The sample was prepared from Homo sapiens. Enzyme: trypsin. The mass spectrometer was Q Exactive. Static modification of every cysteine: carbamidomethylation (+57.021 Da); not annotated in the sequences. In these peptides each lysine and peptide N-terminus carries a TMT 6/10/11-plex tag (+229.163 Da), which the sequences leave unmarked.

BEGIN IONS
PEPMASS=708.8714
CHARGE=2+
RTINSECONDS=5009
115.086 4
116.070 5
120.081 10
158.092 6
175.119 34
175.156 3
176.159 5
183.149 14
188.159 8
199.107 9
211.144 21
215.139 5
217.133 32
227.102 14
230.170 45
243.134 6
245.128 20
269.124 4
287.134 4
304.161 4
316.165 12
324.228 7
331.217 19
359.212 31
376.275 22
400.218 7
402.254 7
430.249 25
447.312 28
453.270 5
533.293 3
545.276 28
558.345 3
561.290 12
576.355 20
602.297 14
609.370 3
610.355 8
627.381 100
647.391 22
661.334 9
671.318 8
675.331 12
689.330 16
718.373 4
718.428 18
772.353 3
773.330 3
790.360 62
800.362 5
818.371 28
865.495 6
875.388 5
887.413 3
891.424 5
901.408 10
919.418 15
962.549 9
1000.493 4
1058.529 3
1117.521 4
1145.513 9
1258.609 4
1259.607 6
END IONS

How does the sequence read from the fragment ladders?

The uncharged mass of the precursor at m/z 708.8714 (2+) is 1415.728 Da.

y series | from C-terminus | start H2O + H+ (19.018):
y1 175.119: +156.101 = R
y2 304.161: +129.042 = E
y ion 627.381: +323.220 = a gap, left open
y ion 1058.529: +431.148 = a gap, left open
The whole peptide (MH+) lies 358.21 above the last y ion, matching E with the terminal +229.16

Stepping through the b ions from the N-terminus, beginning from a proton (1.007):
b1 359.212: +358.205 = E with the terminal +229.16
b2 430.249: +71.037 = A
b3 561.290: +131.041 = M
b4 675.331: +114.041 = N
b5 790.360: +115.029 = D
b6 887.413: +97.053 = P
b7 1000.493: +113.080 = L/I
(MH+ - H2O) less the final b ion: 398.23 = a gap, left open

Between the cleavages of b 1000.493 and y 304.161, by the precursor mass: 113.09 = L/I

The peptide matched here is EAMNDPLLER; its mass is calculated as 1415.728 Da. The ladders do not distinguish L from I.

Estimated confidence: firm, 99%
Assigned peaks:
y1: 175.119
y2: 304.161
y5: 627.381
y9: 1058.529
b1: 359.212
b2: 430.249
b3: 561.290
b4: 675.331
b5: 790.360
b6: 887.413
b7: 1000.493
y1-NH3: 158.092
y2-NH3: 287.134
y3-NH3: 400.218
y5-H2O: 609.370
y5-NH3: 610.355
b5-H2O: 772.353
b5-NH3: 773.330
a1: 331.217
a2: 402.254
a3: 533.293
int(PL-CO): 183.149
int(PL): 211.144
int(LE-CO): 215.139
int(LE): 243.134
int(PLL): 324.228
int(PLLE): 453.270
tag ion: 230.170